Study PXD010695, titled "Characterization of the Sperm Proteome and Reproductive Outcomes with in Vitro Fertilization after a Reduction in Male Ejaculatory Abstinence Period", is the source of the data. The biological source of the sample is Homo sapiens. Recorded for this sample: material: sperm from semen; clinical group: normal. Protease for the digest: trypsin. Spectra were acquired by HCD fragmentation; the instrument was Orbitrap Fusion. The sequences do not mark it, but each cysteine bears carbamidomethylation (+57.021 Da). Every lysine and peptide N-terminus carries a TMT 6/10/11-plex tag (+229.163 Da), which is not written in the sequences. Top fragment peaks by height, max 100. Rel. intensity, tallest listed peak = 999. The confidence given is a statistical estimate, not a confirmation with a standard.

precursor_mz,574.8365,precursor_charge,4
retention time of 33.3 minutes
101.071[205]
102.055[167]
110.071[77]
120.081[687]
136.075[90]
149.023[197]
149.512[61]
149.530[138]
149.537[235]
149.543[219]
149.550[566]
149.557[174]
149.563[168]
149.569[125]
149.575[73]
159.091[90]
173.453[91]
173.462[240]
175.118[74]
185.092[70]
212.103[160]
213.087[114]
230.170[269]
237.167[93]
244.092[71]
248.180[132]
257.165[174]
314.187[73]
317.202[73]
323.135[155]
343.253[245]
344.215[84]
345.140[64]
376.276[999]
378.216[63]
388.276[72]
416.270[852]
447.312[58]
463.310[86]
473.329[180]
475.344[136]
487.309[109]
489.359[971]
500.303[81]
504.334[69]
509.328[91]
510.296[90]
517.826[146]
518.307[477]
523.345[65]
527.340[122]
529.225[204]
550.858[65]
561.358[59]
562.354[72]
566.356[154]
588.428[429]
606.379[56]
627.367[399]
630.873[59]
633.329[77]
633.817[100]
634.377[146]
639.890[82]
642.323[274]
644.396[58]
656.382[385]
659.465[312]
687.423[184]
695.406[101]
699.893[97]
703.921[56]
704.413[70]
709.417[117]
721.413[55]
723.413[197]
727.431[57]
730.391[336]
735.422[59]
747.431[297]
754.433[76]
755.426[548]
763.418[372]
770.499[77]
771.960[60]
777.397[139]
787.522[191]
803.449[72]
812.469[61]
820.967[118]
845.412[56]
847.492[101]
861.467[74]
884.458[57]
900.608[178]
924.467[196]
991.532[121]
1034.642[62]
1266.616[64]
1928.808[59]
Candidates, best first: {"SVPNQPSTNEILQAVLK": "near certain"}
Elemental formula: C96[13C]8H176N24[15N]2O31
Calculated mass: 2295.3204 Da
Precursor mass error: -1.5 ppm
Explained intensity: 35%
Bond coverage: 10 of 16
Protein: Proteasome adapter and scaffold protein ECM29 (ECPAS, Q5VYK3)
Position in protein: 1606-1622
Fragment assignments:
* 376.276 = y1
* 489.359 = y2
* 588.428 = y3
* 659.465 = y4
* 787.522 = y5
* 900.608 = y6
* 317.202 = b1
* 416.270 = b2
* 627.367 = b4
* 755.426 = b5
* 770.499 = y5-NH3
* 1266.616 = b10-NH3
* 388.276 = a2
* 727.431 = a5
* 345.140 = int. TNE
* 529.225 = int. PSTNE
* 101.071 = imm Q
* 102.055 = imm E
* 230.170 = intact tag